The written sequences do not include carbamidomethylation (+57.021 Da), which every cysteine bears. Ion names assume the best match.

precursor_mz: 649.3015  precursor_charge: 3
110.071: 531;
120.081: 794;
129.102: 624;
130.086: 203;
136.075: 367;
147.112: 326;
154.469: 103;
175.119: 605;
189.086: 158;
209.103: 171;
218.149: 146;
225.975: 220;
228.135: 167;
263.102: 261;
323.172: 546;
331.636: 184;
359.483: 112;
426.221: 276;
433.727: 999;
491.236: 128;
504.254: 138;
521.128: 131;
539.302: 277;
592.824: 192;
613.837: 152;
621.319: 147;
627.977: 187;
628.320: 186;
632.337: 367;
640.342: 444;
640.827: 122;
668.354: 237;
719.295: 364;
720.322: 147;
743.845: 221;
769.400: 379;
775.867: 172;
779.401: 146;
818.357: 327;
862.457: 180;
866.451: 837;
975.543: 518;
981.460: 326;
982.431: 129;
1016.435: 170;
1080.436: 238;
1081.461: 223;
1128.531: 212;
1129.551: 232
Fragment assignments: 110.071 H immonium, 120.081 F immonium, 175.119 y1, 263.102 FD internal, 426.221 y3, 433.727 y7^2, 491.236 y8^2, 539.302 y4, 668.354 y5, 719.295 b7, 769.400 y6, 818.357 b8, 866.451 y7, 981.460 y8, 1080.436 b10, 1128.531 y9
Candidates:
  VPM[+15.9949]GNM[+15.9949]GVFDPTEIHNR, very strong
Mods: oxidation on M3 and oxidation on M6 | Precursor error: +0.2 ppm | Precursor neutral mass: 1944.883 Da

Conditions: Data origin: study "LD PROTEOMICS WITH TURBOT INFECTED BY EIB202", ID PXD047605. The sample is from Scophthalmus maximus. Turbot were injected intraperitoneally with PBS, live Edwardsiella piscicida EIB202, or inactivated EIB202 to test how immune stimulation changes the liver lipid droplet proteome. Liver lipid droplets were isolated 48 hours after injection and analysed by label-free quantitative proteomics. Experimental condition: material: liver lipid droplets; time: 48 hours post-injection; treatment: PBS injection (control). The protein sample was treated with trypsin for digestion. Fragmentation: HCD; instrument: Q Exactive HF.